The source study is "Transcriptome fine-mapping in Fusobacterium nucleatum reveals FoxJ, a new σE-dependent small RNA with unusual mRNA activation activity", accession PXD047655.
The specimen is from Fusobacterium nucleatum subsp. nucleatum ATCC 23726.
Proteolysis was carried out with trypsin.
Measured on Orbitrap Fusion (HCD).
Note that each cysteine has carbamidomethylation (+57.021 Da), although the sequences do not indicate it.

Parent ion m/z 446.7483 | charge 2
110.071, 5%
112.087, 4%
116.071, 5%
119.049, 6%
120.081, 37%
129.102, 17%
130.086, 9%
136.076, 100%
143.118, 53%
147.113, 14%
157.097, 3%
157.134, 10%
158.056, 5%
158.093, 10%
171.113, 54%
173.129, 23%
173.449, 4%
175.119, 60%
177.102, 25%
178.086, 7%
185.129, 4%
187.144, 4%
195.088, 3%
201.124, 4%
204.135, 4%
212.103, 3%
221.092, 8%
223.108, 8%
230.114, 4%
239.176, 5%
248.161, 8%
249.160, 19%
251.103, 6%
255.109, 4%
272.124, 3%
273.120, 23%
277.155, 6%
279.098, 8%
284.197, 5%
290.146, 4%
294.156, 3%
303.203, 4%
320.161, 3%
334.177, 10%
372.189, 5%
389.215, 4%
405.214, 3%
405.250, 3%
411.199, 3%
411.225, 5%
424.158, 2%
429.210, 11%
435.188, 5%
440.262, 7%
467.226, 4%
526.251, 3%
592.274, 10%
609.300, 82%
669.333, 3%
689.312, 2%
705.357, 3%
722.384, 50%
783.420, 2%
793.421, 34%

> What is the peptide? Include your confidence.
1. VALYGVDR, probability 0.99

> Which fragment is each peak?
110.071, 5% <unknown>
112.087, 4% <imm(R-NH3)>
116.071, 5% <unknown>
119.049, 6% <unknown>
120.081, 37% <unknown>
129.102, 17% <int. GV-CO>
130.086, 9% <unknown>
136.076, 100% <imm(Y)>
143.118, 53% <a2>
147.113, 14% <unknown>
157.097, 3% <int. GV>
157.134, 10% <int. AL-CO>
158.056, 5% <unknown>
158.093, 10% <y1-NH3>
171.113, 54% <b2>
173.129, 23% <unknown>
173.449, 4% <unknown>
175.119, 60% <y1>
177.102, 25% <unknown>
178.086, 7% <unknown>
185.129, 4% <int. AL>
187.144, 4% <unknown>
195.088, 3% <unknown>
201.124, 4% <unknown>
204.135, 4% <unknown>
212.103, 3% <unknown>
221.092, 8% <int. YG>
223.108, 8% <unknown>
230.114, 4% <unknown>
239.176, 5% <unknown>
248.161, 8% <unknown>
249.160, 19% <int. LY-CO>
251.103, 6% <unknown>
255.109, 4% <unknown>
272.124, 3% <int. GVD>
273.120, 23% <y2-NH3>
277.155, 6% <int. LY>
279.098, 8% <unknown>
284.197, 5% <b3>
290.146, 4% <y2>
294.156, 3% <unknown>
303.203, 4% <unknown>
320.161, 3% <int. YGV>
334.177, 10% <int. LYG>
372.189, 5% <y3-NH3>
389.215, 4% <y3>
405.214, 3% <int. ALYG>
405.250, 3% <unknown>
411.199, 3% <unknown>
411.225, 5% <unknown>
424.158, 2% <unknown>
429.210, 11% <y4-NH3>
435.188, 5% <int. YGVD>
440.262, 7% <unknown>
467.226, 4% <unknown>
526.251, 3% <unknown>
592.274, 10% <y5-NH3>
609.300, 82% <y5>
669.333, 3% <unknown>
689.312, 2% <unknown>
705.357, 3% <y6-NH3>
722.384, 50% <y6>
783.420, 2% <unknown>
793.421, 34% <y7>

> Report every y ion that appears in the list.
y1, y2, y3, y5, y6 and y7.

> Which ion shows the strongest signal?
m/z 136.076 is identified as imm(Y), representing the immonium ion of tyrosine.